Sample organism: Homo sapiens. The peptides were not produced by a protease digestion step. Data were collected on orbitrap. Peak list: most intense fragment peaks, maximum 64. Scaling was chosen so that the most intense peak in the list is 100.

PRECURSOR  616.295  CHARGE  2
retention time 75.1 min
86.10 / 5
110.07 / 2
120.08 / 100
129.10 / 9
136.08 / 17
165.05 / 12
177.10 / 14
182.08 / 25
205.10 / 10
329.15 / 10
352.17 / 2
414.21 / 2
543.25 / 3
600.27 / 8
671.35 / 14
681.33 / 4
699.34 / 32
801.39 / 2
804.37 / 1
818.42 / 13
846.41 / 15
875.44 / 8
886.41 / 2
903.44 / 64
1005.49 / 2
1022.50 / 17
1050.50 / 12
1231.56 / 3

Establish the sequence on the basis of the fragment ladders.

The precursor sits at m/z 616.295 with charge 2+, so the neutral mass is 1230.575 Da.

b series | from N-terminus | start H+ (1.007):
b? 414.21: +413.20 = an unassigned stretch
b? 543.25: +129.04 = E
b? 600.27: +57.02 = G
b? 699.34: +99.07 = V
b? 846.41: +147.07 = F
b? 903.44: +57.03 = G
b? 1050.50: +147.06 = F
Last b -> MH+ - H2O (whole peptide): 163.07 = Y

Partial sequence: [413.20 Da]EGVFGFY.

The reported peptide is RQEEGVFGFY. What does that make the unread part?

RQE weighs 413.202, for the gap of 413.20.
Peptide mass: 1230.567 Da (calculated).

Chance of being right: 99%
Labelled peaks:
- F immonium, 120.08
- Y immonium, 136.08
- int(FG-CO), 177.10
- y1, 182.08
- int(FG), 205.10
- y2, 329.15
- int(FGF), 352.17
- b3, 414.21
- b4, 543.25
- b5, 600.27
- a6, 671.35
- b6-H2O, 681.33
- b6, 699.34
- a7, 818.42
- b7, 846.41
- a8, 875.44
- b8-NH3, 886.41
- b8, 903.44
- a9, 1022.50
- b9, 1050.50